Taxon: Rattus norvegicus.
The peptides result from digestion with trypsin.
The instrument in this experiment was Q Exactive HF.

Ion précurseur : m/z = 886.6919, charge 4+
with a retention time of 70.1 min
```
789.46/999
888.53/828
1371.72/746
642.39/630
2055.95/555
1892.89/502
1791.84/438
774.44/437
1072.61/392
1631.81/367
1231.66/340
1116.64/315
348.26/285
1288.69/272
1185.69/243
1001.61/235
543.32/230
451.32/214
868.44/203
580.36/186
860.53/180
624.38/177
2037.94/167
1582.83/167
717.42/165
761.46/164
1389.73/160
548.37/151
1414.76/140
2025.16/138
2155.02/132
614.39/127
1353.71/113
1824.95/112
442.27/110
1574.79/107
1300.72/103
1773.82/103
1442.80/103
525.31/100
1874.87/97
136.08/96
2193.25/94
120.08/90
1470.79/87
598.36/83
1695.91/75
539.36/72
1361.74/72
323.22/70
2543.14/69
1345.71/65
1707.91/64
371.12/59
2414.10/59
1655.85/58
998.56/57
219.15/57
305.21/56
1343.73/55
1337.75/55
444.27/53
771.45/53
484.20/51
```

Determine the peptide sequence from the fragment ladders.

The neutral mass of the precursor (m/z 886.6919, 4+) is 3542.738 Da.

Beginning at water plus a proton (19.018), read the y ions from the C-terminus:
y1 451.32: +432.30 = K(+304.21)
y2 580.36: +129.04 = E
y3 717.42: +137.06 = H
y4 774.44: +57.02 = G
y(n) 1072.61: +298.17 = unidentified residues
y(n) 1185.69: +113.08 = L/I
y(n) 1300.72: +115.03 = D
y(n) 1414.76: +114.04 = N
y(n) 1574.79: +160.03 = C(+57.02)
y(n) 1631.81: +57.02 = G
y(n) 1791.84: +160.03 = C(+57.02)
y(n) 1892.89: +101.05 = T
y(n) 2055.95: +163.06 = Y
y(n) 2155.02: +99.07 = V
y(n) 2543.14: +388.12 = unidentified residues
Step from the last y ion to MH+: 1000.61 = unidentified residues

Here is the b series, read from the N-terminus and starting from a proton (1.007):
b1 442.27: +441.26 = H with the terminal +304.21
b2 543.32: +101.05 = T
b3 642.39: +99.07 = V
b4 789.46: +147.07 = F
b5 888.53: +99.07 = V
b6 1001.61: +113.08 = L/I
b7 1116.64: +115.03 = D
b8 1231.66: +115.02 = D
b9 1288.69: +57.03 = G
b10 1389.73: +101.04 = T

Reading, N- to C-terminus: (tmtpro)-HTVFVLDDGTVYTC(cam)GC(cam)NDL<gap 298.17>GHEK(tmtpro) (unresolved stretches are given as masses). L is written for L/I.

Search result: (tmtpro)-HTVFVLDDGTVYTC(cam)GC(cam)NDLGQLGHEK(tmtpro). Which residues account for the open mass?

Gap 298.17 -> GQL (298.164)
Whole peptide: calculated 3542.742 Da, measured 3542.738.

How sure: very strong
Assignments: y1 at 451.32 | y2 at 580.36 | y3 at 717.42 | y4 at 774.44 | y5²⁺ at 444.27 | y7 at 1072.61 | y8 at 1185.69 | y9 at 1300.72 | y10 at 1414.76 | y11 at 1574.79 | y12 at 1631.81 | y13 at 1791.84 | y14 at 1892.89 | y15 at 2055.95 | y16 at 2155.02 | y20 at 2543.14 | b1 at 442.27 | b2 at 543.32 | b3 at 642.39 | b4 at 789.46 | b5 at 888.53 | b6 at 1001.61 | b7 at 1116.64 | b8 at 1231.66 | b9 at 1288.69 | b10 at 1389.73 | y6-NH3 at 998.56 | y13-H2O at 1773.82 | y14-H2O at 1874.87 | y15-H2O at 2037.94 | b2-H2O at 525.31 | b3-H2O at 624.38 | b4-H2O at 771.45 | b10-H2O at 1371.72 | b11-H2O at 1470.79 | a3 at 614.39 | a4 at 761.46 | a5 at 860.53 | a10 at 1361.74 | Imm-F at 120.08 | Imm-Y at 136.08 | cleaved tag at 305.21